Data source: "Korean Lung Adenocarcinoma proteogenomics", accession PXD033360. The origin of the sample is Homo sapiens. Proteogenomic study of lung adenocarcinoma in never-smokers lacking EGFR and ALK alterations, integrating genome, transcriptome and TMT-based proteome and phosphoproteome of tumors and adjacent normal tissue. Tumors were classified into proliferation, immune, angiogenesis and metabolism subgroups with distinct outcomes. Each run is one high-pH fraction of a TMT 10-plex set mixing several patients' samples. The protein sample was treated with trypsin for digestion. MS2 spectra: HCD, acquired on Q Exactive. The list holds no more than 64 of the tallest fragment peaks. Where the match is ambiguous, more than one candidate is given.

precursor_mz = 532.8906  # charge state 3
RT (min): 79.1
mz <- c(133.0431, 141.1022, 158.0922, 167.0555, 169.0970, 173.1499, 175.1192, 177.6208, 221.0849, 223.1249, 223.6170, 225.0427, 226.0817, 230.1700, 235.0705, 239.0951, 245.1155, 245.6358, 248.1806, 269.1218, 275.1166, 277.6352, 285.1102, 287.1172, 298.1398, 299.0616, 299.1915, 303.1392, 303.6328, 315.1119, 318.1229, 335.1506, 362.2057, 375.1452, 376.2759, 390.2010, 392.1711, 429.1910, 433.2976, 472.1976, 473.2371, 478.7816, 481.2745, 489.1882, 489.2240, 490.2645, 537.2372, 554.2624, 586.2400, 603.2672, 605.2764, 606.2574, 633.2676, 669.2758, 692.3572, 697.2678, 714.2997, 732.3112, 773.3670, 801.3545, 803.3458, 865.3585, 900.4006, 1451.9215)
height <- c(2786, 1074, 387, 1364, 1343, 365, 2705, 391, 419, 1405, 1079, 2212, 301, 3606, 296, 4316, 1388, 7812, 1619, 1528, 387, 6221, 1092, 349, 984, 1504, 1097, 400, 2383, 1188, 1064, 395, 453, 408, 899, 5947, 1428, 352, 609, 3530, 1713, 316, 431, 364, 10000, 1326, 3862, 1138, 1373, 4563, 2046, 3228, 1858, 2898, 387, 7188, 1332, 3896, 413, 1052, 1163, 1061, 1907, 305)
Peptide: (tmt)-C(cam)M(ox)C(cam)PAENPGC(cam)R - 0.99
Modifications: a TMT 6/10/11-plex tag on the N-terminus, carbamidomethylation on C1, oxidation on M2, carbamidomethylation on C3 and carbamidomethylation on C10
Calculated monoisotopic mass: 1595.6516 Da
Error: -1.0 ppm
Explained intensity: 60%
Protein: Fibulin-5 (FBLN5, Q9UBX5)
Protein's organism: Homo sapiens
Fragment ions:
ion	m/z
immonium C(cam)	133.04
internal PA-CO	141.10
y1-NH3	158.09
internal PA	169.10
y1	175.12
tag ion	230.17
y4(2+)	245.12
internal PAE	298.14
internal PGC(cam)	315.11
y2-NH3	318.12
y2	335.15
a1	362.21
y3-NH3	375.15
b1	390.20
y3	392.17
y4-NH3	472.20
b2-CH4SO	473.24
y4	489.22
b2	537.24
y5-NH3	586.24
y5	603.27
b3-CH4SO	633.27
a3	669.28
b3	697.27
y6-H2O	714.30
y6	732.31
b5-CH4SO	801.35
y7	803.35
b5	865.36
y8	900.40